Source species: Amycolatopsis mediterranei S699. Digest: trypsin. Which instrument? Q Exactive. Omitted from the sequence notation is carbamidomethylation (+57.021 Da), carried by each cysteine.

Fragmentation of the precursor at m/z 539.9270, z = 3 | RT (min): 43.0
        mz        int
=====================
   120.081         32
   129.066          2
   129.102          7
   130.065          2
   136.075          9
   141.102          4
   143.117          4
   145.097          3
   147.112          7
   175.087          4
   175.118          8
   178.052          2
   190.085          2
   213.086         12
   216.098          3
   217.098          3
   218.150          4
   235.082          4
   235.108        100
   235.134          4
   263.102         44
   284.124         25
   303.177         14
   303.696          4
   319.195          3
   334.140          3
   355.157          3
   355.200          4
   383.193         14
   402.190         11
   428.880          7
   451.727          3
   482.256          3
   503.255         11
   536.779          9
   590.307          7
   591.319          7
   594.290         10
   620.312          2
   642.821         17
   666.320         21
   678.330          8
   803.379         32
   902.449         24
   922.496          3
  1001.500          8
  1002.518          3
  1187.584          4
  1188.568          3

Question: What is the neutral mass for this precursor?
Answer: Neutral mass: 1616.759 Da; formula: (m/z − 1.00728) × 3.

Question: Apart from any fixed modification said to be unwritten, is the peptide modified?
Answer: Modifications to report: none.

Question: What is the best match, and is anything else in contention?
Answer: DFAPDAVVHYAEQR
How sure: 99%

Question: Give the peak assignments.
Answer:
- immonium F, 120.081
- immonium Y, 136.075
- y1, 175.118
- int. PD, 213.086
- a2, 235.108
- b2, 263.102
- int. APD, 284.124
- y2, 303.177
- b3, 334.140
- int. PDAV, 383.193
- y6(2+), 402.190
- y11(3+), 428.880
- y7(2+), 451.727
- int. PDAVV, 482.256
- y4, 503.255
- y9(2+), 536.779
- y10(2+), 594.290
- y11(2+), 642.821
- y5, 666.320
- y12(2+), 678.330
- y6, 803.379
- y7, 902.449
- y8, 1001.500
- y10, 1187.584